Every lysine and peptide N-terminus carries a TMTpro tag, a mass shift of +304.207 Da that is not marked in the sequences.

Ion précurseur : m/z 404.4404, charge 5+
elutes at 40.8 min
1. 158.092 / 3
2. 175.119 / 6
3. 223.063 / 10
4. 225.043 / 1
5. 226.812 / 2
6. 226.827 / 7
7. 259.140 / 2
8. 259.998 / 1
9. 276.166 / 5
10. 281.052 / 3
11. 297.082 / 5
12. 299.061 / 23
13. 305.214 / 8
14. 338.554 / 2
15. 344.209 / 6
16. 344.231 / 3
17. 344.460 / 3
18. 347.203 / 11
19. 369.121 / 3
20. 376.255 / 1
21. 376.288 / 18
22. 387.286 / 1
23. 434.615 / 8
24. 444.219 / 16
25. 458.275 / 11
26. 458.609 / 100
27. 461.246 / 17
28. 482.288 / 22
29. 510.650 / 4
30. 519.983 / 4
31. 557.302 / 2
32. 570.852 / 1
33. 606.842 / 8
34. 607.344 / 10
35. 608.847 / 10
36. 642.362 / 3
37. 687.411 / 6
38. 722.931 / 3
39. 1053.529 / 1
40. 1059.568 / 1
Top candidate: KHRVEDALNATR (almost certain)
Error: -1.1 ppm | Intensity explained: 59% | Cleavages seen: 7 of 11 | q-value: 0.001 | Taxon: Bdellovibrio bacteriovorus
Peak identities: y1+ 175.119, y2+ 276.166, y3+ 347.203, y4+ 461.246, b3+++ 344.231, b6++ 687.411, b6+++ 458.609, b7++ 722.931, b7+++ 482.288, b8+++ 519.983, y1-NH3+ 158.092, y2-NH3+ 259.140, y4-NH3+ 444.219, y5-NH3+ 557.302, cleaved tag 305.214

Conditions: Derived from Bdellovibrio bacteriovorus HD100. Conditions of this sample: strain: HD100 and K-12 MG1655; material: cell pellet; genotype: wild type; medium: Ca/HEPES buffer. Enzyme used for proteolysis: trypsin. What were the spectra measured on? Orbitrap Fusion Lumos.